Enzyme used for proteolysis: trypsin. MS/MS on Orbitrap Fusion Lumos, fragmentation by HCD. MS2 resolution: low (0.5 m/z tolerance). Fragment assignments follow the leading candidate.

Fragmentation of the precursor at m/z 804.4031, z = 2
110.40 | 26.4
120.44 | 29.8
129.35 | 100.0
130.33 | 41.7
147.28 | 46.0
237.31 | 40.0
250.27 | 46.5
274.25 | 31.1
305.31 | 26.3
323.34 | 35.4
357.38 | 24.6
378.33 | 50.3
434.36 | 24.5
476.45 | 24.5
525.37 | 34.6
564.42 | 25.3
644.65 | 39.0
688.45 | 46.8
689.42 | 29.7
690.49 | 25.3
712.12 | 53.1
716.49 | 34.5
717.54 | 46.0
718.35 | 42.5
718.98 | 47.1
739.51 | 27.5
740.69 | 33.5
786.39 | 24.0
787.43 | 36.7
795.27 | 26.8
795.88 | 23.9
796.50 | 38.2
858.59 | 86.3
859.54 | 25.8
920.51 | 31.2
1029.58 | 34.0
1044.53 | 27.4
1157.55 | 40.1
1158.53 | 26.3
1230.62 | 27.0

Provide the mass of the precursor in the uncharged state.
Taking the proton mass 1.00728 off the m/z and then multiplying by 2 gives 1606.792 Da.

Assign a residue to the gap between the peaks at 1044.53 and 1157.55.
They sit 113.02 apart, and that matches leucine or isoleucine (L/I) (residue mass 113.08).

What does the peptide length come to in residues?
14 residues long.

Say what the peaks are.
| m/z | ion |
|---|---|
| 147.28 | y1 |
| 250.27 | y2 |
| 378.33 | y4 |
| 525.37 | y5 |
| 688.45 | y6 |
| 1044.53 | y9 |
| 1157.55 | y10 |
| 712.12 | y12++ |
| 740.69 | y13++ |
| 323.34 | b3 |
| 564.42 | b5 |
| 920.51 | b8 |
| 1230.62 | b10 |
| 644.65 | b11++ |
| 786.39 | y7-NH3 |
| 305.31 | b3-H2O |
| 434.36 | b4-NH3 |
| 795.27 | parent-H2O++ |
| 1158.53 | y10 isotope |

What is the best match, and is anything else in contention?
KGHQLQLDYFGACK [99%]

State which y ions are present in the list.
y1, y2, y4, y5, y6, y9, y10, y12 and y13.

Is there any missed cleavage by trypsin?
Missed sites: 1, after K1.

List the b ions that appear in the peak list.
b3, b5, b8, b10 and b11.

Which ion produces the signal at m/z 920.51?
m/z 920.51 represents b8, namely the first 8 residues (KGHQLQLD), charge 1+.